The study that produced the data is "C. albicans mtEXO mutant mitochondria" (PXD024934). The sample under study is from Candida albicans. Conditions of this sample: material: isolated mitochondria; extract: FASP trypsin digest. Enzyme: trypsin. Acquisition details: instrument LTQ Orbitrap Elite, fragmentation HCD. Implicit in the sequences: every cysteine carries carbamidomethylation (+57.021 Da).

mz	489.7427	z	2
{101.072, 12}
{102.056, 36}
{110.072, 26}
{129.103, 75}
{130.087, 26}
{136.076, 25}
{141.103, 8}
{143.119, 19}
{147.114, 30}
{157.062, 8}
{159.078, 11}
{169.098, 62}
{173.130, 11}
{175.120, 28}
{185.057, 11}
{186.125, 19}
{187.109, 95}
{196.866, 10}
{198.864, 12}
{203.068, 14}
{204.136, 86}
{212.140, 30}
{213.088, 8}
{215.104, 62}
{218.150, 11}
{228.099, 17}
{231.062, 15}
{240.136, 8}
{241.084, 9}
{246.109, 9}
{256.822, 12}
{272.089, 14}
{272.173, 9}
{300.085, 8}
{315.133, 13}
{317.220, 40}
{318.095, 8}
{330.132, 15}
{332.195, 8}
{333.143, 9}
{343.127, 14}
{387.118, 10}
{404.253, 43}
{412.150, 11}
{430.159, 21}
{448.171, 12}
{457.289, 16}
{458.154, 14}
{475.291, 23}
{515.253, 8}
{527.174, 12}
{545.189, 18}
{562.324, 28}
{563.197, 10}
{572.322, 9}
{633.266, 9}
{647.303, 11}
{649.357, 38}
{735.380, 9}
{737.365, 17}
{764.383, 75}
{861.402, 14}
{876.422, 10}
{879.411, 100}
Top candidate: VDDSSASIGK [firm]
Modifications: none | Elemental formula: C39H67N11O18 | Calculated monoisotopic mass: 977.4666 Da | Error: +4.4 ppm | Explained intensity: 60% | Backbone bonds with an ion: 9 of 9 | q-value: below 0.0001 | Precursor neutral mass: 977.471 Da | Residues whose order the peaks leave open: none
Explained peaks: y1 147.114; y2 204.136; y3 317.220; y4 404.253; y5 475.291; y6 562.324; y7 649.357; y8 764.383; y9 879.411; b2 215.104; b3 330.132; y1-H2O 129.103; y1-NH3 130.087; y2-H2O 186.125; y9-H2O 861.402; a2 187.109; internal-SA 159.078; internal-DS-H2O 185.057; internal-DS 203.068; internal-SSA-H2O 228.099; internal-DD 231.062; internal-SSA 246.109; internal-DDS-H2O 300.085; internal-DDS 318.095; internal-SSAS 333.143